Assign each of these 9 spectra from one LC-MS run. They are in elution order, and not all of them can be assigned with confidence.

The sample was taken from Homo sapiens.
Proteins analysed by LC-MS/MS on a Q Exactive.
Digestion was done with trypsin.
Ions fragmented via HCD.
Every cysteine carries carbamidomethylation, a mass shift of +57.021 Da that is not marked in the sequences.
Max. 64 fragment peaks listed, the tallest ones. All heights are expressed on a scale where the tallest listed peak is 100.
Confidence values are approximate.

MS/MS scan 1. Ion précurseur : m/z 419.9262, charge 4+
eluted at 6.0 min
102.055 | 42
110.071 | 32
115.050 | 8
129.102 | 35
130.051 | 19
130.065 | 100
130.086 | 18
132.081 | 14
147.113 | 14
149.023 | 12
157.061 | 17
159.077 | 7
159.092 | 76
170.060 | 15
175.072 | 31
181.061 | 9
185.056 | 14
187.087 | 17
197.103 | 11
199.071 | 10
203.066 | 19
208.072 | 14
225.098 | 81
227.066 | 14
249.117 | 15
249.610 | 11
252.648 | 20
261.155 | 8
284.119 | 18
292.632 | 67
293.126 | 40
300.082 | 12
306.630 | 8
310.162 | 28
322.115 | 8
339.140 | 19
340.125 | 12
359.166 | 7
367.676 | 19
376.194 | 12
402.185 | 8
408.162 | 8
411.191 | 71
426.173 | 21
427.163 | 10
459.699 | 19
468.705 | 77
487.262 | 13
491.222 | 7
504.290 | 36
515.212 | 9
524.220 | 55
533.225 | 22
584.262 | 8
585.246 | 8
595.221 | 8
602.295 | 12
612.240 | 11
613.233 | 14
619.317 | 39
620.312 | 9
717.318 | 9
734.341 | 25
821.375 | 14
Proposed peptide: SHNSWEN[+0.9840]SDDSRNK (high, 99%)
PTMs: deamidation on N7; Protein: Echinoderm microtubule-associated protein-like 4 (EML4, Q9HC35); Species: Homo sapiens
Matched peaks: 102.055 is Imm-E | 110.071 is Imm-H | 129.102 is y1-H2O | 130.086 is y1-NH3 | 147.113 is y1 | 159.092 is Imm-W | 175.072 is internal-N[+0.9840]S-CO | 185.056 is internal-N[+0.9840]S-H2O | 197.103 is a2 | 203.066 is internal-N[+0.9840]S | 225.098 is b2 | 252.648 is y4++ | 261.155 is y2 | 306.630 is b5++ | 310.162 is y5++ | 322.115 is b3-NH3 | 339.140 is b3 | 359.166 is y6-NH3++ | 367.676 is y6++ | 402.185 is y7-H2O++ | 408.162 is b4-H2O | 411.191 is y7++ | 426.173 is b4 | 459.699 is y8-H2O++ | 468.705 is y8++ | 487.262 is y4-NH3 | 504.290 is y4 | 524.220 is y9-H2O++ | 533.225 is y9++ | 595.221 is b5-NH3 | 602.295 is y5-NH3 | 619.317 is y5 | 717.318 is y6-NH3 | 734.341 is y6 | 821.375 is y7

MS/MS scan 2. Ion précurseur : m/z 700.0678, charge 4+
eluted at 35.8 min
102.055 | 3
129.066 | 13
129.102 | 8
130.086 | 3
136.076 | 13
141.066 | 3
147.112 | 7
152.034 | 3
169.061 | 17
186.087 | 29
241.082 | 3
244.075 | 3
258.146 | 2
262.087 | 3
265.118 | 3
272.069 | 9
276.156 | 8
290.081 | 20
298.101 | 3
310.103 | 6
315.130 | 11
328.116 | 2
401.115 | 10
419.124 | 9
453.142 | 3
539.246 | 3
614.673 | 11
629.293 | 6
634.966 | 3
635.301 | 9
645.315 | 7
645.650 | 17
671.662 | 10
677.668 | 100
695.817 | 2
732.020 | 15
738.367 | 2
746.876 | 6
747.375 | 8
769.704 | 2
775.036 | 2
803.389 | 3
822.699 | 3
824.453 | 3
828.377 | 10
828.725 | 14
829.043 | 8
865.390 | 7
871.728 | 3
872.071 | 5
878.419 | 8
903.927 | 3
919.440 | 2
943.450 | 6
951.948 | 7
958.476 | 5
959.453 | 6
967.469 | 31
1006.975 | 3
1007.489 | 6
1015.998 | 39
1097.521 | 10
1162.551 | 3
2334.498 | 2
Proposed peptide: GQECEYPPTQDGRTAAWRTTSEEK (fairly high, 90%)
PTMs: only the fixed ones; Protein: Methionine aminopeptidase 2 (METAP2, P50579); Species: Homo sapiens
Matched peaks: 102.055 is Imm-E | 129.102 is y1-H2O | 130.086 is y1-NH3 | 136.076 is Imm-Y | 147.112 is y1 | 169.061 is b2-NH3 | 186.087 is b2 | 258.146 is y2-H2O | 262.087 is internal-EC-CO | 272.069 is internal-EC-H2O | 276.156 is y2 | 290.081 is internal-EC | 298.101 is b3-NH3 | 315.130 is b3 | 401.115 is internal-ECE-H2O | 419.124 is internal-ECE | 453.142 is internal-CEY | 539.246 is internal-PPTQD | 645.315 is y17+++ | 677.668 is y18+++ | 695.817 is precursor-NH3++++ | 732.020 is y19+++ | 738.367 is y13-NH3++ | 746.876 is y13++ | 747.375 is y13++ iso1 | 775.036 is y20+++ | 828.377 is y21+++ | 967.469 is y17++ | 1007.489 is y18-NH3++ | 1015.998 is y18++ | 1097.521 is y19++

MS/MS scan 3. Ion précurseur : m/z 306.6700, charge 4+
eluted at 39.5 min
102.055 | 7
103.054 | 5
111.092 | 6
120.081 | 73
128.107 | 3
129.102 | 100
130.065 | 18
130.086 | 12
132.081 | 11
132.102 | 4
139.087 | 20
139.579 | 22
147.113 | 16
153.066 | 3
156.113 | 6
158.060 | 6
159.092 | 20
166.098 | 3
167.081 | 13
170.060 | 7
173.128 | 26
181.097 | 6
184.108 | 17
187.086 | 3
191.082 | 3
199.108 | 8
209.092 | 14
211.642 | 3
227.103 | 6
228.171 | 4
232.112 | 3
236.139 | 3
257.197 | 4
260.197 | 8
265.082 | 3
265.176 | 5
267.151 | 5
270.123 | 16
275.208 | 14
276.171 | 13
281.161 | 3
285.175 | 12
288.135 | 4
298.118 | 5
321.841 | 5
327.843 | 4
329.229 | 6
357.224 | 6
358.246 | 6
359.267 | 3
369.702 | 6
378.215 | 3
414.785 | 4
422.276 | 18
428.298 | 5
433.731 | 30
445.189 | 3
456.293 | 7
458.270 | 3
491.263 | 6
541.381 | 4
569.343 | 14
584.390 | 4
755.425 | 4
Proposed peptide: NKPEWFFKK (high, 99%)
PTMs: none; Protein: Glutathione S-transferase omega-1 (GSTO1, P78417); Species: Homo sapiens
Matched peaks: 102.055 is Imm-E | 120.081 is Imm-F | 129.102 is y1-H2O | 130.086 is y1-NH3 | 147.113 is y1 | 159.092 is Imm-W | 211.642 is y3++ | 257.197 is y2-H2O | 275.208 is y2 | 285.175 is y4++ | 327.843 is y7+++ | 369.702 is y5-NH3++ | 378.215 is y5++ | 422.276 is y3 | 433.731 is y6-H2O++ | 491.263 is y7++ | 569.343 is y4 | 755.425 is y5

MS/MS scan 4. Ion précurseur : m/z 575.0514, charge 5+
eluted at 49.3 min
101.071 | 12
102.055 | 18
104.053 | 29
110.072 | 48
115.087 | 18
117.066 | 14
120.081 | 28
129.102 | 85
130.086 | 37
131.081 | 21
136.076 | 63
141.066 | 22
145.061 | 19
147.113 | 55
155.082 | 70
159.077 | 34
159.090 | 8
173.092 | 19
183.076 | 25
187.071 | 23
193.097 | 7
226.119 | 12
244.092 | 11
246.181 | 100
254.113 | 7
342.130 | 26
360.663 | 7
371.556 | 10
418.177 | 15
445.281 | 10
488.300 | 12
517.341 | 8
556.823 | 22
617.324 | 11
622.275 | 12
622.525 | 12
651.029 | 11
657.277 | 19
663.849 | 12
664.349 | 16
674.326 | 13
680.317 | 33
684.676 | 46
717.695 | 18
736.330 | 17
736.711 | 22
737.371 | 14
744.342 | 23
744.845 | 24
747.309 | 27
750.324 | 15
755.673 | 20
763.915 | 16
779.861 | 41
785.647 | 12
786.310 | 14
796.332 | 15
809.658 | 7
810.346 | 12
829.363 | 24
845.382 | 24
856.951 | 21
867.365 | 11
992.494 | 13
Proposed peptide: EAADGYQRCMMAQYNRHDSPEDVK (fairly high, 90%)
PTMs: only the fixed ones; Protein: Stress-induced-phosphoprotein 1 (STIP1, P31948); Species: Homo sapiens
Matched peaks: 101.071 is Imm-Q | 102.055 is a1 | 104.053 is Imm-M | 110.072 is Imm-H | 129.102 is y1-H2O | 130.086 is y1-NH3 | 136.076 is Imm-Y | 147.113 is y1 | 173.092 is a2 | 183.076 is b2-H2O | 244.092 is internal-ADG | 246.181 is y2 | 254.113 is b3-H2O | 342.130 is internal-PED | 674.326 is y6 | 680.317 is y11++ | 744.342 is y12++ | 744.845 is y12++ iso1 | 755.673 is y18+++ | 779.861 is y13++ | 845.382 is y14++ | 867.365 is y21+++

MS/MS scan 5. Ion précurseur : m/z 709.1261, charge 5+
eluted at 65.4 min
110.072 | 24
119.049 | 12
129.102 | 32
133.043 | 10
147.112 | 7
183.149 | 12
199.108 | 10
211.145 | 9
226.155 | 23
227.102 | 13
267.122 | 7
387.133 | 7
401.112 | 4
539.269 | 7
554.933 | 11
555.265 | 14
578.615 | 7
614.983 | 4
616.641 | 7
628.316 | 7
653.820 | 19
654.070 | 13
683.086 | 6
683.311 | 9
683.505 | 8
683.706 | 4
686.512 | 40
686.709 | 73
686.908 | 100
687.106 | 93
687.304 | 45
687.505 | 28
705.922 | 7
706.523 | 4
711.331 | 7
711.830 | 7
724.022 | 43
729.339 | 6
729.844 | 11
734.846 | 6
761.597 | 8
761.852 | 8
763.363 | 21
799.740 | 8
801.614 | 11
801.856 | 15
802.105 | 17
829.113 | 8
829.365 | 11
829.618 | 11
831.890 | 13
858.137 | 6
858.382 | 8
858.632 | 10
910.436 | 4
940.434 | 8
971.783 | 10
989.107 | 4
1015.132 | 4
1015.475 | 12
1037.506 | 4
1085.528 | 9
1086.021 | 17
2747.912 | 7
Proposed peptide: LPECEADDGCPKPPEIAHGYVEHSVRYQCK (fairly high, 90%)
PTMs: only the fixed ones; Protein: Haptoglobin (HP, P00738); Species: Homo sapiens
Matched peaks: 110.072 is Imm-H | 129.102 is y1-H2O | 133.043 is Imm-C(cam) | 147.112 is y1 | 183.149 is a2 | 211.145 is b2 | 539.269 is y8++ | 554.933 is y13+++ | 555.265 is y13+++ iso1 | 578.615 is y14+++ | 686.512 is y29^5 | 686.709 is y29^5 iso1 | 686.908 is y29^5 iso2 | 687.106 is y29^5 iso3 | 724.022 is y18+++ | 734.846 is y11++ | 763.363 is y12++ | 831.890 is y13++ | 971.783 is y25+++ | 1085.528 is y18++ | 1086.021 is y18++ iso1

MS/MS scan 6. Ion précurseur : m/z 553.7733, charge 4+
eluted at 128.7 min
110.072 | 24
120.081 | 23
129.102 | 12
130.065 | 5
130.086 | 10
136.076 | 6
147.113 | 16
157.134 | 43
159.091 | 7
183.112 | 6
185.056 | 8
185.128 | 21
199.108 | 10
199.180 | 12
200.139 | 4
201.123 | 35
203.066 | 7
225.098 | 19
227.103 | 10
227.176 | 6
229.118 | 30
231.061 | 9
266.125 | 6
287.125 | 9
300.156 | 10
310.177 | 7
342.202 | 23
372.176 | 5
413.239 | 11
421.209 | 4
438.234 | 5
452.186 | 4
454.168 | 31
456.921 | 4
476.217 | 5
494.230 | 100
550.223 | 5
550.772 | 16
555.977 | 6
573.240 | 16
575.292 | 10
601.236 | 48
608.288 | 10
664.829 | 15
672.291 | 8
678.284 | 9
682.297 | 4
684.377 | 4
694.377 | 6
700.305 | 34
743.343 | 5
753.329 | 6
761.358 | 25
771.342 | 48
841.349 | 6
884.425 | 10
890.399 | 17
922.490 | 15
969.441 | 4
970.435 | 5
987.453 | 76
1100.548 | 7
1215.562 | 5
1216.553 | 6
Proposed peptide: SHNDFVAILDLPEGEHQYK (medium, 70%) or SHNN[+0.9840]FVAILDLPEGEHQYK (very low, 10%) or SHN[+0.9840]NFVAILDLPEGEHQYK (very low, 10%)
Matched peaks, taking the likeliest candidate: 110.072 is Imm-H | 120.081 is Imm-F | 129.102 is y1-H2O | 130.086 is y1-NH3 | 136.076 is Imm-Y | 147.113 is y1 | 157.134 is internal-AI-CO | 185.128 is internal-AI | 199.108 is internal-PE-CO | 199.180 is internal-IL-CO | 201.123 is internal-LD-CO | 225.098 is b2 | 227.103 is internal-PE | 227.176 is internal-IL | 229.118 is internal-LD | 266.125 is internal-HQ | 310.177 is y2 | 342.202 is internal-ILD | 372.176 is y6-H2O++ | 413.239 is internal-AILD | 421.209 is y3-NH3 | 438.234 is y3 | 452.186 is internal-GEHQ | 454.168 is b4 | 476.217 is internal-NDFV | 494.230 is y8++ | 550.223 is internal-PEGEH | 550.772 is y9++ | 573.240 is a5 | 575.292 is y4 | 601.236 is b5 | 608.288 is y10++ | 664.829 is y11++ | 678.284 is internal-PEGEHQ | 682.297 is b6-H2O | 700.305 is b6 | 743.343 is y6-H2O | 753.329 is b7-H2O | 761.358 is y6 | 771.342 is b7 | 884.425 is b8 | 890.399 is y7 | 969.441 is y8-H2O | 970.435 is y8-NH3 | 987.453 is y8 | 1215.562 is y10

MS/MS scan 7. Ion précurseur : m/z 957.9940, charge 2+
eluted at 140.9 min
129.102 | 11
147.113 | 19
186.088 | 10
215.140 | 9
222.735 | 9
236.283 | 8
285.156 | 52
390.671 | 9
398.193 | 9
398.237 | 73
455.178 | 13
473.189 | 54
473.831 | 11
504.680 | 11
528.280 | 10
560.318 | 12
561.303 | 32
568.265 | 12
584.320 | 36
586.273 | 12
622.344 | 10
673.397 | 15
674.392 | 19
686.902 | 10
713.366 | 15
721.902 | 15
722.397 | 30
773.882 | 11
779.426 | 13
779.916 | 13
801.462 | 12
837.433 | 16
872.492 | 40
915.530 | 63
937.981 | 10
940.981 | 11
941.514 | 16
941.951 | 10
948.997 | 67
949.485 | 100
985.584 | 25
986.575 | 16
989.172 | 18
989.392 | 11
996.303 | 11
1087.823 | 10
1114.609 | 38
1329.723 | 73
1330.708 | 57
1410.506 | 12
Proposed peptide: ELDDISQEIAQLQREK (high, 99%)
PTMs: none; Protein: Epidermal growth factor receptor substrate 15-like 1 (EPS15L1, Q9UBC2); Species: Homo sapiens
Matched peaks: 129.102 is y1-H2O | 147.113 is y1 | 215.140 is a2 | 455.178 is b4-H2O | 473.189 is b4 | 560.318 is y4 | 568.265 is b5-H2O | 586.273 is b5 | 673.397 is y5 | 721.902 is y12++ | 779.426 is y13++ | 801.462 is y6 | 872.492 is y7 | 948.997 is precursor-H2O++ | 949.485 is precursor-NH3++ | 985.584 is y8 | 1114.609 is y9 | 1329.723 is y11

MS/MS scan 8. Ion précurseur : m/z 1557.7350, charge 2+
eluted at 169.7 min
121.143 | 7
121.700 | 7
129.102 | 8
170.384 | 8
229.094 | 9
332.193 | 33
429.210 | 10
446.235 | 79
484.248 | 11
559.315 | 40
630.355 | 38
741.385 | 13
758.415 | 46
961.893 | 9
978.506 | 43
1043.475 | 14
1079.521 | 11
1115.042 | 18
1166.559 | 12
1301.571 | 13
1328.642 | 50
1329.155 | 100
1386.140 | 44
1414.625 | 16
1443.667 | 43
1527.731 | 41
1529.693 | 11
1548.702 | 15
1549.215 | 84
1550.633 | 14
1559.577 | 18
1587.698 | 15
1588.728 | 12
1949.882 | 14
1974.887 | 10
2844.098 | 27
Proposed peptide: IDDDANLERVCLLGCGFSTGYGAAINNAK (fairly high, 90%)
PTMs: only the fixed ones; Protein: All-trans-retinol dehydrogenase [NAD(+)] ADH4 (ADH4, P08319); Species: Homo sapiens
Matched peaks: 129.102 is y1-H2O | 229.094 is internal-NN | 332.193 is y3 | 429.210 is y4-NH3 | 446.235 is y4 | 559.315 is y5 | 630.355 is y6 | 741.385 is y8-NH3 | 758.415 is y8 | 978.506 is y10 | 1079.521 is y11 | 1115.042 is y21++ | 1166.559 is y12 | 1301.571 is b11 | 1328.642 is y25++ | 1386.140 is y26++ | 1414.625 is b12 | 1443.667 is y27++ | 1527.731 is b13 | 1548.702 is precursor-H2O++ | 1549.215 is precursor-NH3++ | 1587.698 is y16

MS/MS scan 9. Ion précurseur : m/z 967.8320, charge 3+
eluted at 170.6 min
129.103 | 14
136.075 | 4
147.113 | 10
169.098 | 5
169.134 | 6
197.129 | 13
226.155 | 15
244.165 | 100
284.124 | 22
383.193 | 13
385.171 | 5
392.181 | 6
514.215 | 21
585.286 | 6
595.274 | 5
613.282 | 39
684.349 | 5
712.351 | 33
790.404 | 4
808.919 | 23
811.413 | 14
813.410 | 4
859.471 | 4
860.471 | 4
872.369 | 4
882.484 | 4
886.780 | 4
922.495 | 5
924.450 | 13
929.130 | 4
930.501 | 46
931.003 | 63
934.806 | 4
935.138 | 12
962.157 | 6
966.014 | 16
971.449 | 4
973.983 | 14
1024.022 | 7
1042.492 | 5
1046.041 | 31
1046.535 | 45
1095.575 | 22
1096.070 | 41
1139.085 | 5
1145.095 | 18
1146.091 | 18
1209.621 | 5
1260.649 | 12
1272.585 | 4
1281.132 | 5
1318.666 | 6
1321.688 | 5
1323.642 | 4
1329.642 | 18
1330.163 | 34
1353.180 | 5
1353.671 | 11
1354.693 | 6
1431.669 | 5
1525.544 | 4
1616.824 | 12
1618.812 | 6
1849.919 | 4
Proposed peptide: VPADTEVVCAPPTAYIDFARQKLDPK (fairly high, 90%)
PTMs: only the fixed ones; Protein: Triosephosphate isomerase (TPI1, P60174); Species: Homo sapiens
Matched peaks: 129.103 is y1-H2O | 136.075 is Imm-Y | 147.113 is y1 | 169.098 is internal-PA | 169.134 is a2 | 197.129 is b2 | 226.155 is y2-H2O | 244.165 is y2 | 284.124 is internal-PAD | 383.193 is b4 | 385.171 is internal-PADT | 392.181 is internal-YID | 514.215 is internal-PADTE | 585.286 is a6 | 595.274 is b6-H2O | 613.282 is b6 | 712.351 is b7 | 811.413 is b8 | 930.501 is y16++ | 931.003 is y16++ iso1 | 934.806 is y25+++ | 935.138 is y25+++ iso1 | 962.157 is precursor-NH3+++ | 966.014 is y17++ | 971.449 is b9 | 1042.492 is b10 | 1046.041 is y18++ | 1046.535 is y18++ iso1 | 1095.575 is y19++ | 1096.070 is y19++ iso1 | 1145.095 is y20++ | 1209.621 is y21++ | 1329.642 is b24++ | 1353.180 is y24++ | 1353.671 is y24++ iso1